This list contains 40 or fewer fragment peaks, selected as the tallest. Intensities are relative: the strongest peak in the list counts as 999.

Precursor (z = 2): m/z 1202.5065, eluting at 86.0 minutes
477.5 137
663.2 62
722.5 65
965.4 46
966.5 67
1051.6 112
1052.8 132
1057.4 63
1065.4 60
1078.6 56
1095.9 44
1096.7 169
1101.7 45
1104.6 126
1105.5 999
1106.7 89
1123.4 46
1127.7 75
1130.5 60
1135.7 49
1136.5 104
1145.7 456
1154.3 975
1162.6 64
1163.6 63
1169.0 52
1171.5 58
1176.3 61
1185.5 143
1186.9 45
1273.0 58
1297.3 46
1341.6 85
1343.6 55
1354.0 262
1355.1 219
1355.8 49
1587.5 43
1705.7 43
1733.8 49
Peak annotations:
| m/z | ion |
|---|---|
| 477.5 | y2 |
| 965.4 | y6 |
| 1078.6 | y7 |
| 1162.6 | y8-17 |
| 1341.6 | b10-98 |
Hits:
- (+229.16)-ES(+79.97)SES(+79.97)TNTTIEDEDTK(+229.16) - very weak
- (+229.16)-ESS(+79.97)ES(+79.97)TNTTIEDEDTK(+229.16) - very weak
- (+229.16)-ES(+79.97)S(+79.97)ESTNTTIEDEDTK(+229.16) - very weak
- (+229.16)-ES(+79.97)SESTNTT(+79.97)IEDEDTK(+229.16) - very weak
These differ only in where the modification sits.
Measured neutral mass: 2402.998 Da

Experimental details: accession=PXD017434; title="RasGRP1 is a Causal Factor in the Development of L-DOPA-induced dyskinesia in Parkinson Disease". organism=Mus musculus. Recorded for this sample: material: striatum; treatment: L-DOPA; extract: phosphopeptide enrichment (Fe-NTA). The sample was digested using trypsin. The mass spectrometer used was Orbitrap Fusion, with CID as the fragmentation method. Low-resolution MS/MS; allow 0.5 m/z on fragment masses.